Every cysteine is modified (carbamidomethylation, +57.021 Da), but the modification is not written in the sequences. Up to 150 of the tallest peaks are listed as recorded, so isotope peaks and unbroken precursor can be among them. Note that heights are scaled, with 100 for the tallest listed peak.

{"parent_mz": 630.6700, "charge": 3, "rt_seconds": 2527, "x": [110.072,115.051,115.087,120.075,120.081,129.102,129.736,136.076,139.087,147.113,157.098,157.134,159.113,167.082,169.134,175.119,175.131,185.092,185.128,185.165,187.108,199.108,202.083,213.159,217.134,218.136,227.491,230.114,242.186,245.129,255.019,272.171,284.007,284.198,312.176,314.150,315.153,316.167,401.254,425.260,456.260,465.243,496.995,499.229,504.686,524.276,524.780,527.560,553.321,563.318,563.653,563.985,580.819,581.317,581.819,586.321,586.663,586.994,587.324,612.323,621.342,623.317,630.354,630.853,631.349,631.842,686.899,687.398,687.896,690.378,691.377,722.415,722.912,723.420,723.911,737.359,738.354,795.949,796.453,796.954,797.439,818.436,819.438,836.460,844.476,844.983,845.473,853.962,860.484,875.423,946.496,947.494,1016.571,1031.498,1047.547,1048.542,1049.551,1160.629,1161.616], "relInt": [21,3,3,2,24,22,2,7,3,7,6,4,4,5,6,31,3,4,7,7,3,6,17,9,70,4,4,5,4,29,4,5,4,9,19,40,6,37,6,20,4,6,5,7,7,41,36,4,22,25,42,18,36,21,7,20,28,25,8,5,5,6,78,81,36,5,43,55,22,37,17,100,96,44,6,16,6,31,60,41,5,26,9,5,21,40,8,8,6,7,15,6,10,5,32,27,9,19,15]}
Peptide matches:
  GGSPFAIVITQQHQIHR at M+1	0.90
Chemical formula: C84H133N27O23; Calculated mass: 1888.0068 Da; Bond coverage: 14 of 16; Source protein: Nuclear receptor coactivator 5 (NCOA5, Q9HCD5); Residues: 248-264; Species: Homo sapiens; Order taken from the database: I7-V8
Ions assigned:
ion	m/z
y12^2	722.415
y12^2 iso1	722.912
int. PF-CO	217.134
y13^2 iso1	796.453
y11^2 iso1	687.398
y12^2 iso2	723.420
y11^2	686.899
y14^3 iso1	563.653
y8^2	524.276
y13^2 iso2	796.954
y14^2 iso1	844.983
int. PFA	316.167
y5	690.378
y8^2 iso1	524.780
y9^2	580.819
y8	1047.547
y1	175.119
y13^2	795.949
int. PF	245.129
y8 iso1	1048.542
y6	818.436
y14^3	563.318
Imm-F	120.081
y11^2 iso2	687.896
y4	553.321
y9^2 iso1	581.317
y14^2	844.476
Imm-H	110.072
y3	425.260
y2	312.176
y9	1160.629
y14^3 iso2	563.985
y5 iso1	691.377
b3	202.083
y7	946.496
int. IV	213.159
y8 iso2	1049.551
int. AIV	284.198
y6 iso1	819.438
b6-H2O	499.229
int. IV-CO	185.165
y9^2 iso2	581.819
int. AI	185.128
y7 iso1	947.494
y7-NH3^2	465.243
int. SP-CO	157.098
int. TQ	230.114
int. SP-H2O	167.082
y10-H2O^2	621.342
b7-H2O	612.323
int. AI-CO	157.134
int. SP	185.092
int. PF-CO iso1	218.136
b2	115.051

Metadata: Species of origin: Homo sapiens. The peptides result from digestion with trypsin. Precursor fragmentation: HCD.